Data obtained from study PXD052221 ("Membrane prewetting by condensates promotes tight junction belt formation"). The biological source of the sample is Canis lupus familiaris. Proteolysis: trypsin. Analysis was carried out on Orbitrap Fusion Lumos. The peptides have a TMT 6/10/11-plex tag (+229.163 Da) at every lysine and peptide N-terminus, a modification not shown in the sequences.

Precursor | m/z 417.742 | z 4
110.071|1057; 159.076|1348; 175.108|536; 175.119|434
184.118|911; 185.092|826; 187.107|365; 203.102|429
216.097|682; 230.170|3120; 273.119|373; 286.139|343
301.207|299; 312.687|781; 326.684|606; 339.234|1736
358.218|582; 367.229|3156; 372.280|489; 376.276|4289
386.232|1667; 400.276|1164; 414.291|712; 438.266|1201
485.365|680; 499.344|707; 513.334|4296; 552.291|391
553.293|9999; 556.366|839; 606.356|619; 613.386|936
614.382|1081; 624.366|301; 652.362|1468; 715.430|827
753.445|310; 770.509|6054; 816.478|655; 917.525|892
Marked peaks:
  376.276 y1
  513.334 y2
  614.382 y3
  715.430 y4
  358.218 y4(2+)
  816.478 y5
  917.525 y6
  367.229 b1
  184.118 b1(2+)
  438.266 b2
  553.293 b3
  652.362 b4
  326.684 b4(2+)
  339.234 a1
  624.366 a4
  175.108 TT-CO internal
  185.092 TT-H2O internal
  203.102 TT internal
  286.139 ADV internal
  110.071 imm H
  230.170 intact tag
First choice: HADVVTTTTHK, 99%
Modified residues: only the fixed ones; Theoretical neutral mass: 1666.9408 Da